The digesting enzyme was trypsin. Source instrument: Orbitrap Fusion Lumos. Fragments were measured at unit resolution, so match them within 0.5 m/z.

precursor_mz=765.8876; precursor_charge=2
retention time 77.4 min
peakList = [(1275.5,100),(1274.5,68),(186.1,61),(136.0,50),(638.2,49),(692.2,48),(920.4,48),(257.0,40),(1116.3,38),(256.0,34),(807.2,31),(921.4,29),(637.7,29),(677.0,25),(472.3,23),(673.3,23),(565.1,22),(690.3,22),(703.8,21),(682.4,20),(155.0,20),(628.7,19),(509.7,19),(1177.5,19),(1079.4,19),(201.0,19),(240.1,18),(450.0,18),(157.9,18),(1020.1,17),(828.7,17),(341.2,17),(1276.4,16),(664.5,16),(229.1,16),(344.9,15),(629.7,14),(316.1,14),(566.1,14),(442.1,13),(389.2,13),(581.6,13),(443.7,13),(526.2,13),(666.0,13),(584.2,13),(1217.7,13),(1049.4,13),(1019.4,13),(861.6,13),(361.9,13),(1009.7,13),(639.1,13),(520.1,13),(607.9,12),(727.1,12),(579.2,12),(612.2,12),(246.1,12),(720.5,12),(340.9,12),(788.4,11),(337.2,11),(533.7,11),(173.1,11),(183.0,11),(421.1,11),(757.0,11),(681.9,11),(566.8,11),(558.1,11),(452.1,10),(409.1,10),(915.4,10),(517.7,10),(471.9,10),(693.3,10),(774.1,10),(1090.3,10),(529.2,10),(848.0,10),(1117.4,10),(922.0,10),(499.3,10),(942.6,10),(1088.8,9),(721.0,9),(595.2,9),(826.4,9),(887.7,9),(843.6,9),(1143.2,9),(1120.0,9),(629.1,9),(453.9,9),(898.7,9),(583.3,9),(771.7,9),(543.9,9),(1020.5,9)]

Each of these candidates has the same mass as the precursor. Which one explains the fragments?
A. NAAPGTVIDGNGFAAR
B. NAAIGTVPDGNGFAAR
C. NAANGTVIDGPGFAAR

Candidate A.

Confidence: 99%
Annotation:
y13: 1274.5
b2: 186.1
y13++: 638.2
y7: 692.2
y9: 920.4
b3: 257.0
y8: 807.2
y9 isotope: 921.4
y14++: 673.3
y12: 1177.5
a2 or y1-NH3: 157.9
a3 or y2-NH3: 229.1
b12-H2O: 1049.4
y10: 1019.4
y2: 246.1
prec-H2O++: 757.0
y7 isotope: 693.3
a7: 583.3